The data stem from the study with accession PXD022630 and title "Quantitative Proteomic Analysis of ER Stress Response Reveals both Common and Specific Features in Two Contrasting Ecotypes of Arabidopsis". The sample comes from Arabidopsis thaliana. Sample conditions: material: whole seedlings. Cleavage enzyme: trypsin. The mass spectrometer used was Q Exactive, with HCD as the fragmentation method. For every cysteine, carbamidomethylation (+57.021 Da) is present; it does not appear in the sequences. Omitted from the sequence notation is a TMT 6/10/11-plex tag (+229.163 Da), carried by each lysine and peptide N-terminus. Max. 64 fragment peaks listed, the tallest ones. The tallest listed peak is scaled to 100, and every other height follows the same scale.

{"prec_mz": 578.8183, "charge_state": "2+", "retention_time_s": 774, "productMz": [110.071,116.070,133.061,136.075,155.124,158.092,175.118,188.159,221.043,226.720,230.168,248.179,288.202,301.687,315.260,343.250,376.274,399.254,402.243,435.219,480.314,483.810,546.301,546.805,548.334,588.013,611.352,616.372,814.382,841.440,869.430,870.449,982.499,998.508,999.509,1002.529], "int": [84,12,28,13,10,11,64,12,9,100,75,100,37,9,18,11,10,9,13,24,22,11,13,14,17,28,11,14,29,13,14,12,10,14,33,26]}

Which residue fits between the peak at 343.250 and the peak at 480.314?
The residue matching the gap of 137.064 is histidine (H), residue mass 137.059.

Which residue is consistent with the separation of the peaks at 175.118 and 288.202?
Spacing 113.084 -> leucine or isoleucine (L/I), residue mass 113.084.

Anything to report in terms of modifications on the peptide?
None.

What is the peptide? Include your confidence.
LHMEELR (confidence 0.99)

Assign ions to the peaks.
175.118 -> y1+, 288.202 -> y2+, 814.382 -> y6+, 343.250 -> b1+, 480.314 -> b2+, 611.352 -> b3+, 869.430 -> b5+, 435.219 -> b5++, 982.499 -> b6+, 158.092 -> y1-NH3+, 315.260 -> a1+, 841.440 -> a5+, 110.071 -> immonium H, 230.168 -> whole tag